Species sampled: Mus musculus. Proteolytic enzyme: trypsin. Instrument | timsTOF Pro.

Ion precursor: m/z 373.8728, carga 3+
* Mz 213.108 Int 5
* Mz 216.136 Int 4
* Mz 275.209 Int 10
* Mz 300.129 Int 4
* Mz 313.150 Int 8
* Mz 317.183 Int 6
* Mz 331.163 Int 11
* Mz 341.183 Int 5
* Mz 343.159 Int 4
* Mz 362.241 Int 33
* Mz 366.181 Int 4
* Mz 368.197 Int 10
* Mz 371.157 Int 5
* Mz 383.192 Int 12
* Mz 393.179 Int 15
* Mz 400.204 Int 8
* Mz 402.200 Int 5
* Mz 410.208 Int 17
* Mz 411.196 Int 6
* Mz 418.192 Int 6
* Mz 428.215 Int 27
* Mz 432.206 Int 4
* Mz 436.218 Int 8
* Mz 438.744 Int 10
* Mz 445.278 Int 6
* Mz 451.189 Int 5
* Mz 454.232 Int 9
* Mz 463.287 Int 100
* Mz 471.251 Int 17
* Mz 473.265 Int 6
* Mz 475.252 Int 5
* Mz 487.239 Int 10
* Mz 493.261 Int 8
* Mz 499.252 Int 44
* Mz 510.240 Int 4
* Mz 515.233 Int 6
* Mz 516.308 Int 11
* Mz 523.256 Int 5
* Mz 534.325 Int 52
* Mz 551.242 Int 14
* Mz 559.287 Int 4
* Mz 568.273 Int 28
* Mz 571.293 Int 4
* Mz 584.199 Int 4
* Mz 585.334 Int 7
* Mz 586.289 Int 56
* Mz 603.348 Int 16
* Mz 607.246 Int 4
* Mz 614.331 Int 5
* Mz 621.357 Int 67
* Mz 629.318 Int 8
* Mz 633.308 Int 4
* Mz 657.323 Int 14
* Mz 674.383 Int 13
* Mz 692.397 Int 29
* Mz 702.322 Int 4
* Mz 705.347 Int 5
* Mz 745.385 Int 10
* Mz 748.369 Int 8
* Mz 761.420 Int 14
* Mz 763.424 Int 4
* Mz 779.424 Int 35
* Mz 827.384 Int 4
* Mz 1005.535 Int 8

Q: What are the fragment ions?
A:
| m/z | ion |
|---|---|
| 275.209 | y2+ +KK |
| 362.241 | y3+ +S |
| 463.287 | y4+ +T |
| 534.325 | y5+ +A |
| 621.357 | y6+ +S |
| 692.397 | y7+ +A |
| 779.424 | y8+ +S |
| 438.744 | y9++ +P |
| 341.183 | b3+ +KDP |
| 428.215 | b4+ +S |
| 499.252 | b5+ +A |
| 586.289 | b6+ +S |
| 657.323 | b7+ +A |
| 445.278 | y4-H2O+ |
| 603.348 | y6-H2O+ |
| 674.383 | y7-H2O+ |
| 761.420 | y8-H2O+ |
| 410.208 | b4-H2O+ |
| 568.273 | b6-H2O+ |
| 827.384 | b9-H2O+ |
| 216.136 | a2+ |
| 368.197 | prec-NH3+++ |
| 317.183 | int(TSK) |
| 331.163 | int(ASAT) |
| 371.157 | int(DPSA) |

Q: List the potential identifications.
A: KDPSASATSKK
Reliability: 99%

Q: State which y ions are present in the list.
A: y2, y3, y4, y5, y6, y7, y8 and y9.